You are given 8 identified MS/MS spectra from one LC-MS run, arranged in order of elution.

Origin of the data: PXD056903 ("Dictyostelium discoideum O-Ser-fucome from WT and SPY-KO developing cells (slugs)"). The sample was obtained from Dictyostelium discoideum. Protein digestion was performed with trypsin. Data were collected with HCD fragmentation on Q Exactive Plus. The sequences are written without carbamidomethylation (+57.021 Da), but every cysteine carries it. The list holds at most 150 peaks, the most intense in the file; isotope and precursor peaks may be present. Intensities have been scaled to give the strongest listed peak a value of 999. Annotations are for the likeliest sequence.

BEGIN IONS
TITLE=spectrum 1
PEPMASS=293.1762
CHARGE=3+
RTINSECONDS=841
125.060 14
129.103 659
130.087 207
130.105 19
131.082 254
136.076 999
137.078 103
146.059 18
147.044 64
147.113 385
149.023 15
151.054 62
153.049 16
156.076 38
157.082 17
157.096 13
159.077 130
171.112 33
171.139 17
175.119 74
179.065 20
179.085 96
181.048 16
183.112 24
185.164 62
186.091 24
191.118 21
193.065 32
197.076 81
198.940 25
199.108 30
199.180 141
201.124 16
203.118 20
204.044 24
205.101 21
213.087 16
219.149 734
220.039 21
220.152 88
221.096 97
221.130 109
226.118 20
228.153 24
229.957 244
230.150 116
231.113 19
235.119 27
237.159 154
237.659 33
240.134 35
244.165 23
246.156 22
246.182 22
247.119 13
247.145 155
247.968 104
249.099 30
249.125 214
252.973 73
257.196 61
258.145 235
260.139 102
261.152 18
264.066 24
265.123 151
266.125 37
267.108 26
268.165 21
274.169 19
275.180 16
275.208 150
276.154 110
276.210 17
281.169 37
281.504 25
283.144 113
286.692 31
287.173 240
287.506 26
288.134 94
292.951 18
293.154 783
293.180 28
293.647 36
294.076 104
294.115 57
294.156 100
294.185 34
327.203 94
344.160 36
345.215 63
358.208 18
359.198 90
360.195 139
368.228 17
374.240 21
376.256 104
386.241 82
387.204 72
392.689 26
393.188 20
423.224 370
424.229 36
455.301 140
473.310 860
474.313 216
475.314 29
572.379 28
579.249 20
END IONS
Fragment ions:
m/z 147.113: y1
m/z 275.208: y2
m/z 376.256: y3
m/z 473.310: y4
m/z 237.159: y4++
m/z 572.379: y5
m/z 286.692: y5++
m/z 274.169: y7+++
m/z 159.077: b2
m/z 129.103: y1-H2O
m/z 130.087: y1-NH3
m/z 257.196: y2-H2O
m/z 455.301: y4-H2O
m/z 228.153: y4-H2O++
m/z 288.134: b3-H2O
m/z 387.204: b4-H2O
m/z 131.082: a2
m/z 287.173: parent-H2O+++
m/z 327.203: PTK internal
m/z 130.105: y1-H2O 13C
m/z 237.659: y4++ 13C
m/z 276.210: y2 13C
m/z 287.506: parent-H2O+++ 13C
m/z 474.313: y4 13C
m/z 475.314: y4 13C2
Interpretation: GTFVPTKK (prob. 99%)
Modifications: none
Mass error: -0.2 ppm
Explained intensity: 36%
Cleavages seen: 7 of 7

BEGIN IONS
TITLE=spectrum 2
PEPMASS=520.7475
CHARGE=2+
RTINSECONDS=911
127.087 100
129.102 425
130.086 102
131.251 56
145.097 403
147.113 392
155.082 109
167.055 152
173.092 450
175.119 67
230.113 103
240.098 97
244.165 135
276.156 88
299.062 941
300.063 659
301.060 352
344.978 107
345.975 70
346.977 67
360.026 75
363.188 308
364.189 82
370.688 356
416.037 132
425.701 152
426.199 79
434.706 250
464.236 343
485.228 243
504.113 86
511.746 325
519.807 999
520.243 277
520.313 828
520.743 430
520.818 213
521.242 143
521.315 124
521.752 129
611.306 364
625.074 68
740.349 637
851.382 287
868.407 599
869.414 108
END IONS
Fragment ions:
m/z 147.113: y1
m/z 276.156: y2
m/z 363.188: y3
m/z 464.236: y4
m/z 611.306: y5
m/z 740.349: y6
m/z 868.407: y7
m/z 434.706: y7++
m/z 485.228: y8++
m/z 173.092: b2
m/z 129.102: y1-H2O
m/z 130.086: y1-NH3
m/z 851.382: y7-NH3
m/z 425.701: y7-H2O++
m/z 155.082: b2-H2O
m/z 145.097: a2
m/z 511.746: parent-H2O++
m/z 230.113: TQ internal
m/z 364.189: y3 13C
m/z 426.199: y7-H2O++ 13C
m/z 869.414: y7 13C
Interpretation: ATQEFTSEK (prob. 99%)
Modifications: none
Mass error: -1.7 ppm
Explained intensity: 47%
Cleavages seen: 8 of 8

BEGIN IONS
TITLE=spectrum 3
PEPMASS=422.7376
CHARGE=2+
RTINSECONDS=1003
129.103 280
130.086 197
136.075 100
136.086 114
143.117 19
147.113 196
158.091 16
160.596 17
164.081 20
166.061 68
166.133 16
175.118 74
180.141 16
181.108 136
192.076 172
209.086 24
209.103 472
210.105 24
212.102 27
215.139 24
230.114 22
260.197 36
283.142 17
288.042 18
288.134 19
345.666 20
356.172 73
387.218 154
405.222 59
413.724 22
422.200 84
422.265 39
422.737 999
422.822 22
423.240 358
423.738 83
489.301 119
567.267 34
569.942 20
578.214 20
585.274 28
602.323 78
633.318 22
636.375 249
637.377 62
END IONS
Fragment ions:
m/z 147.113: y1
m/z 260.197: y2
m/z 489.301: y5
m/z 636.375: y6
m/z 387.218: y7++
m/z 209.103: b2
m/z 356.172: b3
m/z 585.274: b6
m/z 129.103: y1-H2O
m/z 130.086: y1-NH3
m/z 567.267: b6-H2O
m/z 181.108: a2
m/z 422.737: parent++
m/z 212.102: GTA-H2O internal
m/z 230.114: GTA internal
m/z 210.105: b2 13C
m/z 423.240: parent++ 13C
m/z 423.738: parent++ 13C2
m/z 637.377: y6 13C
Interpretation: AHFGTALK (prob. 98%)
Modifications: none
Mass error: +0.4 ppm
Explained intensity: 76%
Cleavages seen: 5 of 7

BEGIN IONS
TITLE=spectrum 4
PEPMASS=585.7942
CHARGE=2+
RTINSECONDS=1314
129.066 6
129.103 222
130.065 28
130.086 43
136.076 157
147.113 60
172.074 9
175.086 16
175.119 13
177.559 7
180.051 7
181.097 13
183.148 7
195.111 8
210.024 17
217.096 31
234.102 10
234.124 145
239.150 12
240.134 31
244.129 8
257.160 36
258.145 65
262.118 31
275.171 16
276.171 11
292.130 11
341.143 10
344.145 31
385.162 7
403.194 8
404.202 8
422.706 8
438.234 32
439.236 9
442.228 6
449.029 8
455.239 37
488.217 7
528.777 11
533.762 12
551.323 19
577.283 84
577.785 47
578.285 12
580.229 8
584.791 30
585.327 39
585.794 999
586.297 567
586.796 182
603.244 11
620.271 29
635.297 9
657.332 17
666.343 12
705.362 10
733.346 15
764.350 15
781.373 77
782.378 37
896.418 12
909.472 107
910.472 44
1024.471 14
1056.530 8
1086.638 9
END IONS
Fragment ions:
m/z 147.113: y1
m/z 275.171: y2
m/z 438.234: y3
m/z 551.323: y4
m/z 666.343: y5
m/z 781.373: y6
m/z 909.472: y7
m/z 455.239: y7++
m/z 1056.530: y8
m/z 528.777: y8++
m/z 262.118: b2
m/z 620.271: b5
m/z 733.346: b6
m/z 896.418: b7
m/z 1024.471: b8
m/z 129.103: y1-H2O
m/z 130.086: y1-NH3
m/z 257.160: y2-H2O
m/z 258.145: y2-NH3
m/z 764.350: y6-NH3
m/z 488.217: b4-NH3
m/z 603.244: b5-NH3
m/z 234.124: a2
m/z 705.362: a6
m/z 577.283: parent-NH3++
m/z 585.794: parent++
m/z 244.129: KD internal
m/z 276.171: FK internal
m/z 292.130: YQ internal
m/z 344.145: DDI internal
m/z 136.076: Imm-Y
m/z 439.236: y3 13C
m/z 577.785: parent-NH3++ 13C
m/z 578.285: parent-NH3++ 13C2
m/z 586.297: parent++ 13C
m/z 586.796: parent++ 13C2
m/z 782.378: y6 13C
m/z 910.472: y7 13C
Interpretation: NFKDDIYQK (prob. 99%)
Modifications: none
Mass error: +1.8 ppm
Explained intensity: 89%
Cleavages seen: 8 of 8

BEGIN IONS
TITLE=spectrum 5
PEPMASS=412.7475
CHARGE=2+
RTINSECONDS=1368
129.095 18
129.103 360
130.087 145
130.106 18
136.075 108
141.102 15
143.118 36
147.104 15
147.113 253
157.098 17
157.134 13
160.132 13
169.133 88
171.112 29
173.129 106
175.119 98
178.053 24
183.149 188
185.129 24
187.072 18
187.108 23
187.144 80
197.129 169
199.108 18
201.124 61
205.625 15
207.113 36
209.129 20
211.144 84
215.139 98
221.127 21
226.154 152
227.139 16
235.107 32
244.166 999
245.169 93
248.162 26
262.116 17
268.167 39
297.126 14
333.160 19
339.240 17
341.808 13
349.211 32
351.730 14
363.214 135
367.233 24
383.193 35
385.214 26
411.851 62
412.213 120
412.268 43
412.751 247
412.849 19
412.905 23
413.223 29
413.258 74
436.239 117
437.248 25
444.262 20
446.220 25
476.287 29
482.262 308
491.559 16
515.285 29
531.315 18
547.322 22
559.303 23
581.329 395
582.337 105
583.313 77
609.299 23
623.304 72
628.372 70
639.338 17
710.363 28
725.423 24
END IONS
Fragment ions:
m/z 147.113: y1
m/z 244.166: y2
m/z 515.285: y5
m/z 628.372: y6
m/z 725.423: y7
m/z 363.214: y7++
m/z 197.129: b2
m/z 367.233: b4
m/z 581.329: b6
m/z 129.103: y1-H2O
m/z 130.087: y1-NH3
m/z 226.154: y2-H2O
m/z 227.139: y2-NH3
m/z 169.133: a2
m/z 339.240: a4
m/z 412.751: parent++
m/z 143.118: LG-CO internal
m/z 157.098: GV internal
m/z 171.112: LG internal
m/z 183.149: PL-CO internal
m/z 211.144: PL internal
m/z 268.167: PLG internal
m/z 482.262: PLGVD internal
m/z 130.106: y1-H2O 13C
m/z 245.169: y2 13C
m/z 582.337: b6 13C
Interpretation: VPLGVDPK (prob. 99%)
Modifications: none
Mass error: +0.1 ppm
Explained intensity: 68%
Cleavages seen: 6 of 7

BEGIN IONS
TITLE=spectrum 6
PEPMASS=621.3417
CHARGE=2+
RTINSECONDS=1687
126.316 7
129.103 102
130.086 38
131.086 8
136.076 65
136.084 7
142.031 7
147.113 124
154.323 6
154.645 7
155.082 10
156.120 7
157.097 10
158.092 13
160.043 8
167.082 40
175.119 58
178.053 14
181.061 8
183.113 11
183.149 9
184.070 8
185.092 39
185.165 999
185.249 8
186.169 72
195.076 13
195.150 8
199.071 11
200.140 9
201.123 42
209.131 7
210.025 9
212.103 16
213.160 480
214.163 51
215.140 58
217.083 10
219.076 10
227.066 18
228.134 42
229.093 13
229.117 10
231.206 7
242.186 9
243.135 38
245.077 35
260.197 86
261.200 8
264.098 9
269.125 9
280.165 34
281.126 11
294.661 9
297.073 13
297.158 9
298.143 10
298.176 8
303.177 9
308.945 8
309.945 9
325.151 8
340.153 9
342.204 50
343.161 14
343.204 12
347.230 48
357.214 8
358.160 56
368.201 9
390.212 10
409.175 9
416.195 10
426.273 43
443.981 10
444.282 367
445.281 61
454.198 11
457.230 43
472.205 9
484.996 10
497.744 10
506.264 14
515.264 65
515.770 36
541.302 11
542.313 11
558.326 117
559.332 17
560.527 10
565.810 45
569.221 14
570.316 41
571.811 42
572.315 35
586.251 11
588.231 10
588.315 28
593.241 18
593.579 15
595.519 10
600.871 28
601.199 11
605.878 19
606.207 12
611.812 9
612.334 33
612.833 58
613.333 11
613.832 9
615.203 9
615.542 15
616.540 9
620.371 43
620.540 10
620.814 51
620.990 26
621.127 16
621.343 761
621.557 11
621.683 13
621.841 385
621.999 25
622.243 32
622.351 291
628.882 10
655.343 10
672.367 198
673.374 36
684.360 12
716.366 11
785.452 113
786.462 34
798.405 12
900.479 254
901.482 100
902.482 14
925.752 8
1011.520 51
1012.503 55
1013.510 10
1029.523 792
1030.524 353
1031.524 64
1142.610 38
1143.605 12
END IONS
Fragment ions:
m/z 147.113: y1
m/z 260.197: y2
m/z 347.230: y3
m/z 444.282: y4
m/z 558.326: y5
m/z 672.367: y6
m/z 785.452: y7
m/z 900.479: y8
m/z 1029.523: y9
m/z 515.264: y9++
m/z 1142.610: y10
m/z 571.811: y10++
m/z 213.160: b2
m/z 342.204: b3
m/z 457.230: b4
m/z 570.316: b5
m/z 684.360: b6
m/z 798.405: b7
m/z 129.103: y1-H2O
m/z 130.086: y1-NH3
m/z 242.186: y2-H2O
m/z 426.273: y4-H2O
m/z 541.302: y5-NH3
m/z 655.343: y6-NH3
m/z 1011.520: y9-H2O
m/z 1012.503: y9-NH3
m/z 506.264: y9-H2O++
m/z 195.150: b2-H2O
m/z 185.165: a2
m/z 612.334: parent-H2O++
m/z 612.833: parent-NH3++
m/z 621.343: parent++
m/z 157.097: PS-CO internal
m/z 167.082: PS-H2O internal
m/z 183.113: SL-H2O internal
m/z 185.092: PS internal
m/z 200.140: LN-CO internal
m/z 201.123: SL internal
m/z 212.103: NP internal
m/z 215.140: IE-CO internal
m/z 217.083: ED-CO internal
m/z 227.066: ED-H2O internal
m/z 228.134: LN internal
m/z 229.093: NN internal
m/z 229.117: DL internal
m/z 243.135: IE internal
m/z 245.077: ED internal
m/z 280.165: PSL-H2O internal
m/z 298.176: PSL internal
m/z 340.153: IED-H2O internal
m/z 343.161: DLN internal
m/z 358.160: IED internal
m/z 472.205: EDLN internal
m/z 186.169: a2 13C
m/z 214.163: b2 13C
m/z 261.200: y2 13C
m/z 343.204: b3 13C
m/z 515.770: y9++ 13C
m/z 559.332: y5 13C
m/z 572.315: y10++ 13C
m/z 613.333: parent-NH3++ 13C
m/z 613.832: parent-NH3++ 13C2
m/z 621.841: parent++ 13C
m/z 673.374: y6 13C
m/z 901.482: y8 13C
m/z 902.482: y8 13C2
m/z 1013.510: y9-NH3 13C
m/z 1030.524: y9 13C
m/z 1031.524: y9 13C2
m/z 1143.605: y10 13C
Interpretation: VIEDLNNPSLK (prob. 99%)
Modifications: none
Mass error: +2.0 ppm
Explained intensity: 83%
Cleavages seen: 10 of 10

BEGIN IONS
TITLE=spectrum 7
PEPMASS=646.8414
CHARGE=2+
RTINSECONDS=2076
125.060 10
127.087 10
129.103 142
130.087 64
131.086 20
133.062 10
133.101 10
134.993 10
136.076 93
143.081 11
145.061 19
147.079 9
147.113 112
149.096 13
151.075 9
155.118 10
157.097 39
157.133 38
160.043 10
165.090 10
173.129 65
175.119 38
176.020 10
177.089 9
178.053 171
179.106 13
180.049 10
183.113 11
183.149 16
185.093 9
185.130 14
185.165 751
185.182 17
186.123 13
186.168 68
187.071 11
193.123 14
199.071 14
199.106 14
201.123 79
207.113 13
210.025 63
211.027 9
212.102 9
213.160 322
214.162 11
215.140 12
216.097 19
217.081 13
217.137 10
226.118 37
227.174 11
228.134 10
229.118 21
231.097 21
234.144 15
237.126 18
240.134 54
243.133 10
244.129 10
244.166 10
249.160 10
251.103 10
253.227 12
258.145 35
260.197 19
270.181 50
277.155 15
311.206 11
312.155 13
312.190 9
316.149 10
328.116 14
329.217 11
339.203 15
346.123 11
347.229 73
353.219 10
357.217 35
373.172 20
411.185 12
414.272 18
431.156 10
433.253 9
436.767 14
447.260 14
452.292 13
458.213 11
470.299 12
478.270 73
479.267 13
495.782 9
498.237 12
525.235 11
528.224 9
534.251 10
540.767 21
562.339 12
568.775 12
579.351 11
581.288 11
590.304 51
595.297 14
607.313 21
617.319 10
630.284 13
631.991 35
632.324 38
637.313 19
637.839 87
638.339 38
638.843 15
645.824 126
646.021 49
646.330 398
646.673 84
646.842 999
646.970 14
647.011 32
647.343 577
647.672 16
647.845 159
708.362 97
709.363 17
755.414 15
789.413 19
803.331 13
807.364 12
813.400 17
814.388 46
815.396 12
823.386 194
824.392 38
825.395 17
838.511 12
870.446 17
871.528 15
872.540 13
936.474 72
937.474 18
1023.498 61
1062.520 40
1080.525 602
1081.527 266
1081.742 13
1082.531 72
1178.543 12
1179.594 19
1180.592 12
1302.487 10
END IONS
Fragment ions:
m/z 147.113: y1
m/z 260.197: y2
m/z 347.229: y3
m/z 478.270: y4
m/z 607.313: y5
m/z 708.362: y6
m/z 823.386: y7
m/z 936.474: y8
m/z 1023.498: y9
m/z 1080.525: y10
m/z 540.767: y10++
m/z 1179.594: y11
m/z 590.304: y11++
m/z 213.160: b2
m/z 270.181: b3
m/z 357.217: b4
m/z 470.299: b5
m/z 129.103: y1-H2O
m/z 130.087: y1-NH3
m/z 329.217: y3-H2O
m/z 1062.520: y10-H2O
m/z 339.203: b4-H2O
m/z 452.292: b5-H2O
m/z 185.165: a2
m/z 637.839: parent-H2O++
m/z 646.842: parent++
m/z 145.061: GS internal
m/z 157.097: VG internal
m/z 173.129: SL-CO internal
m/z 183.113: SL-H2O internal
m/z 199.071: DT-H2O internal
m/z 201.123: SL internal
m/z 217.081: DT internal
m/z 226.118: VGS-H2O internal
m/z 229.118: LD internal
m/z 231.097: TE internal
m/z 240.134: GSL-H2O internal
m/z 244.129: VGS internal
m/z 258.145: GSL internal
m/z 316.149: SLD internal
m/z 328.116: DTE-H2O internal
m/z 346.123: DTE internal
m/z 373.172: GSLD internal
m/z 186.168: a2 13C
m/z 214.162: b2 13C
m/z 638.339: parent-H2O++ 13C
m/z 638.843: parent-H2O++ 13C2
m/z 647.343: parent++ 13C
m/z 647.845: parent++ 13C2
m/z 709.363: y6 13C
m/z 824.392: y7 13C
m/z 825.395: y7 13C2
m/z 937.474: y8 13C
m/z 1081.527: y10 13C
m/z 1082.531: y10 13C2
m/z 1180.592: y11 13C
Interpretation: LVGSLDTEMSIK (prob. 99%)
Modifications: none
Mass error: -0.9 ppm
Explained intensity: 72%
Cleavages seen: 11 of 11

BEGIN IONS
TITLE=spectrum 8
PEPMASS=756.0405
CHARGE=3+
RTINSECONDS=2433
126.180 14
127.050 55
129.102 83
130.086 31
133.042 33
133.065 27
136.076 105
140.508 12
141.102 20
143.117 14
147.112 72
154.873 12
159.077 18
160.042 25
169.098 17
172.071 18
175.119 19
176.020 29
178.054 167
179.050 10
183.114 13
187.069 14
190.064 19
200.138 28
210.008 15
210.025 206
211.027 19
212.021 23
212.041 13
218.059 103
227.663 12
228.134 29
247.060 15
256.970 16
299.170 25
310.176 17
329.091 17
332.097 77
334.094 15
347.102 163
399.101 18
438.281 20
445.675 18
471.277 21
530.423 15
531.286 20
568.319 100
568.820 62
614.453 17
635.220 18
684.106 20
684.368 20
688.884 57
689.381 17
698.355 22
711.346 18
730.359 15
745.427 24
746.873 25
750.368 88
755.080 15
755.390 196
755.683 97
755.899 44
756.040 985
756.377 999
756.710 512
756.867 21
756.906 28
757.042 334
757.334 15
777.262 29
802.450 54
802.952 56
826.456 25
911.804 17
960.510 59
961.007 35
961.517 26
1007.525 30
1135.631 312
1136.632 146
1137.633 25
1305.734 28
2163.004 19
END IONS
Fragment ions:
m/z 147.112: y1
m/z 310.176: y2
m/z 698.355: y5
m/z 1135.631: y9
m/z 568.319: y9++
m/z 1305.734: y11
m/z 688.884: y12++
m/z 745.427: y13++
m/z 802.450: y14++
m/z 960.510: y17++
m/z 218.059: b2
m/z 347.102: b3
m/z 777.262: b7
m/z 129.102: y1-H2O
m/z 130.086: y1-NH3
m/z 329.091: b3-H2O
m/z 133.042: a1
m/z 190.064: a2
m/z 750.368: parent-NH3+++
m/z 756.040: parent+++
m/z 141.102: PA-CO internal
m/z 159.077: GE-CO internal
m/z 169.098: PA internal
m/z 187.069: GE internal
m/z 200.138: NL-CO internal
m/z 228.134: NL internal
m/z 299.170: NLA internal
m/z 438.281: PALR internal
m/z 136.076: Imm-Y
m/z 568.820: y9++ 13C
m/z 689.381: y12++ 13C
m/z 756.377: parent+++ 13C
m/z 756.710: parent+++ 13C2
m/z 757.042: parent+++ 13C3
m/z 802.952: y14++ 13C
m/z 961.007: y17++ 13C
m/z 1136.632: y9 13C
m/z 1137.633: y9 13C2
Interpretation: CGECGVNLAGIPALRPYQYK (prob. 99%)
Modifications: only the fixed ones
Mass error: -1.7 ppm
Explained intensity: 75%
Cleavages seen: 10 of 19